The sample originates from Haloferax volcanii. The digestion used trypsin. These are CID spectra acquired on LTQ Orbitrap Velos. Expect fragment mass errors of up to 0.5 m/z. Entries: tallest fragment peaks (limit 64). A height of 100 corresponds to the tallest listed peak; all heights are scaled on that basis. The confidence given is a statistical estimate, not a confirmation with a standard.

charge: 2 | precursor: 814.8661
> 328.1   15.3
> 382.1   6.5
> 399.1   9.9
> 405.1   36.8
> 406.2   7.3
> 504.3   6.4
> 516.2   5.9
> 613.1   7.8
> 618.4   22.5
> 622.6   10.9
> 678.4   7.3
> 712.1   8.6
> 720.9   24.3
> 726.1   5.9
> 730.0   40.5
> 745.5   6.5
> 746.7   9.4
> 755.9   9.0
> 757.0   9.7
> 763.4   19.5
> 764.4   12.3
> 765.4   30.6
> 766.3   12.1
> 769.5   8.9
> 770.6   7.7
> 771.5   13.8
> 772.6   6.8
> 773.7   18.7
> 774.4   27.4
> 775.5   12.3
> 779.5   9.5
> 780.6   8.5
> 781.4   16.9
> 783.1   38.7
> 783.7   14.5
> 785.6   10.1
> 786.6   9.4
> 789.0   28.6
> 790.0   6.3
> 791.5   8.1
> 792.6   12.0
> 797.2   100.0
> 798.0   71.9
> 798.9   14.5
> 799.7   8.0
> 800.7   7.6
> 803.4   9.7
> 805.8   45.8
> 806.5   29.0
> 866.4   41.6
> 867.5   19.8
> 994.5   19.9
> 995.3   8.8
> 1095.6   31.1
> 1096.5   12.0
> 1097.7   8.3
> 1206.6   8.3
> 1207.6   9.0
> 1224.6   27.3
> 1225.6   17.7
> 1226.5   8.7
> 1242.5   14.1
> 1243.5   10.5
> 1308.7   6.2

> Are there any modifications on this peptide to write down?
Reportable modification: yes; oxidation on M5 and oxidation on M9.

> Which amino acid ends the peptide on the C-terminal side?
The residue is arginine (R).

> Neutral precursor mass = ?
1627.718 Da, where the mass equals 2 times (m/z − 1.00728).

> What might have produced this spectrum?
* VASEM(ox)TQTM(ox)NVTER | firm, 99%

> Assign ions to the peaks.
{"y3": 405.1, "y4": 504.3, "y5": 618.4, "y6": 765.4, "y7": 866.4, "y8": 994.5, "y9": 1095.6, "y10": 1242.5, "y12²⁺": 730.0, "b7": 763.4, "b11": 1224.6, "b5-H2O": 516.2, "b7-H2O": 745.5, "b11-H2O": 1206.6, "b11-NH3": 1207.6, "b12-NH3": 1308.7, "p-H2O²⁺": 805.8, "y3 isotope": 406.2, "b7 isotope": 764.4, "y6 isotope": 766.3, "y7 isotope": 867.5, "y8 isotope": 995.3, "y9 isotope": 1096.5, "y10 isotope": 1243.5}

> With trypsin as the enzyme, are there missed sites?
Missed cleavages: none.

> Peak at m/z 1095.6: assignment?
The annotation at m/z 1095.6 is y9, which stands for the last 9 residues (TQTMNVTER), charge 1+.

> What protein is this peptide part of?
DNA-directed RNA polymerase subunit Rpo1N (rpo1N, A0A558GC89), residues 413 to 426.

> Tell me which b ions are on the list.
b7 and b11.